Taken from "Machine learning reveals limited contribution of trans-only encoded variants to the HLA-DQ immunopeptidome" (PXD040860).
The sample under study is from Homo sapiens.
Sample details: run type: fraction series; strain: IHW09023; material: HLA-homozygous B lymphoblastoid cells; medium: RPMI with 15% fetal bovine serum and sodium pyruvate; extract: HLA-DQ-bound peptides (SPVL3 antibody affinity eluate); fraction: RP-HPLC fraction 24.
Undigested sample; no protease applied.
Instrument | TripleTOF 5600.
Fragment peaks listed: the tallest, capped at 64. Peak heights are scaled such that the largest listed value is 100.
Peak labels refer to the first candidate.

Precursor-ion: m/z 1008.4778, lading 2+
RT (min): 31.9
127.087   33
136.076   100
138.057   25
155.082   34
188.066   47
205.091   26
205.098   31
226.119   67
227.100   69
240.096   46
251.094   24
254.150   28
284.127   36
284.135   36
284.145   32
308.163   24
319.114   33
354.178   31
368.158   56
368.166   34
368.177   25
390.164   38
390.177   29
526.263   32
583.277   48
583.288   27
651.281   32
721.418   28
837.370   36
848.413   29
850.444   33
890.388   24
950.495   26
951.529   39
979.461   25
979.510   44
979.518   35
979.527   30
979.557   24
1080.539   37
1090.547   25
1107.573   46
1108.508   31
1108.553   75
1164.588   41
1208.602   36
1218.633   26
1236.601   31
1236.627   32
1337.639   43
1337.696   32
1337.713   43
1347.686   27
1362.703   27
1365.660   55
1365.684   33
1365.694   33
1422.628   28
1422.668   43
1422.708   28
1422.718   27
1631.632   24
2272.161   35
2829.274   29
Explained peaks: 205.098 (y1 +W), 368.158 (y2 +Y), 651.281 (y5 +GPE), 583.288 (b5), 979.510 (b8 +PWI), 1108.553 (b9 +E), 1236.601 (b10 +Q), 1365.660 (b11 +E), 1422.668 (b12 +G), 890.388 (y7-H2O), 848.413 (b7-H2O), 1090.547 (b9-H2O), 1080.539 (a9), 1208.602 (a10), 1337.639 (a11), 284.127 (internal EGP), 390.164 (internal PEY), 526.263 (internal PWIE), 721.418 (internal PRAPWI), 136.076 (immonium Y)
Matches:
1) EEPRAPWIEQEGPEYW	0.99
Mods: none
Molecular formula: C93H126N22O29
Calculated mass: 2014.9061 Da
Cleavages seen: 8 of 15
Protein: HLA class I histocompatibility antigen, B alpha chain (HLA-B, P01889)
Residues: 69-84
Observed mass: 2014.941 Da